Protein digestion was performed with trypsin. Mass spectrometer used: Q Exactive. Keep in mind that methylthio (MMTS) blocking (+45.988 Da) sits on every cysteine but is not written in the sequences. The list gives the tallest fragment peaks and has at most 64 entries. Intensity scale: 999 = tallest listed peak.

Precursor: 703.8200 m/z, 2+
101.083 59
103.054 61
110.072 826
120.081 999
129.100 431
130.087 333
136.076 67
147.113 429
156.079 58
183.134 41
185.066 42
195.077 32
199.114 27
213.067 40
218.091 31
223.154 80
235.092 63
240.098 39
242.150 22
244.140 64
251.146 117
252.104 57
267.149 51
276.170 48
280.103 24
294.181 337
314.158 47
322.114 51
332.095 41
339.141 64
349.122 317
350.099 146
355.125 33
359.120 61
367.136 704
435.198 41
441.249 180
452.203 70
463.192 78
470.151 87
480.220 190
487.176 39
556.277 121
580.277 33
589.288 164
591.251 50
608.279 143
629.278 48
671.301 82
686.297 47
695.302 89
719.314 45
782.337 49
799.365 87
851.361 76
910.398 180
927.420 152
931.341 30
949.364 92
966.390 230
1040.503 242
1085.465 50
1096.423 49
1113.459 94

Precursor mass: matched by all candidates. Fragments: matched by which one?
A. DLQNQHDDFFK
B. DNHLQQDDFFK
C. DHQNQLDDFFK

Best fit: B

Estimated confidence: almost certain, 99%
Identified fragments: H immonium 110.072; F immonium 120.081; y1-NH3 130.087; y1 147.113; int(LQ) 242.150; y2-H2O 276.170; y2 294.181; a3 339.141; b3-H2O 349.122; int(QDD) 359.120; b3 367.136; y3 441.249; b4-NH3 463.192; b4 480.220; int(QQDD) 487.176; y4 556.277; y9-H2O^2+ 580.277; y9^2+ 589.288; b5-NH3 591.251; b5 608.279; y5 671.301; parent-NH3^2+ 695.302; b6-NH3 719.314; y6-NH3 782.337; y6 799.365; b7 851.361; y7-NH3 910.398; y7 927.420; b8-NH3 949.364; b8 966.390; y8 1040.503; a9 1085.465; b9-NH3 1096.423; b9 1113.459